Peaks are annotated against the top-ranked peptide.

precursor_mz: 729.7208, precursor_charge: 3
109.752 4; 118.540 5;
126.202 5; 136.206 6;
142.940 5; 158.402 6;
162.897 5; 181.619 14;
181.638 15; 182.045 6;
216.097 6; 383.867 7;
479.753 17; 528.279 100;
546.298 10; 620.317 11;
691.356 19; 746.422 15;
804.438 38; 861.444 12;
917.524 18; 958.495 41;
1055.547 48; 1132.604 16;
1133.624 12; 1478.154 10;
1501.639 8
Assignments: 546.298 y5 | 746.422 y7 | 861.444 y8 | 958.495 y9 | 479.753 y9²⁺ | 1055.547 y10 | 528.279 y10²⁺ | 620.317 b7 | 691.356 b8 | 804.438 b9 | 917.524 b10 | 1132.604 b12 | 216.097 internal SQ
Putative peptide: GGGPTHLAILSQPPDTVNGSLR (confidence 0.90)
Mods: none
Chemical formula: C94H155N29O31
Precursor mass error: -1.7 ppm
Intensity explained: 76%
Neutral mass: 2186.141 Da
Stretches of unproven order: G1-L7, S11-Q12, T16-V17, N18-R22

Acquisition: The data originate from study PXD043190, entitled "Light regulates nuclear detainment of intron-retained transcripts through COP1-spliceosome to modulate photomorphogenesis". Sample species: Arabidopsis thaliana. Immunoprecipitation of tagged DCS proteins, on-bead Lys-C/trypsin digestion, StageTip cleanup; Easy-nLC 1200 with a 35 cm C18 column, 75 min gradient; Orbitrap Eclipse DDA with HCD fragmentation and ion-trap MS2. Sample details: genotype: DCS3 overexpression (HA tag); treatment: immunoprecipitation bait DCS3 (HA tag). The peptides result from digestion with trypsin. The data were collected using HCD fragmentation.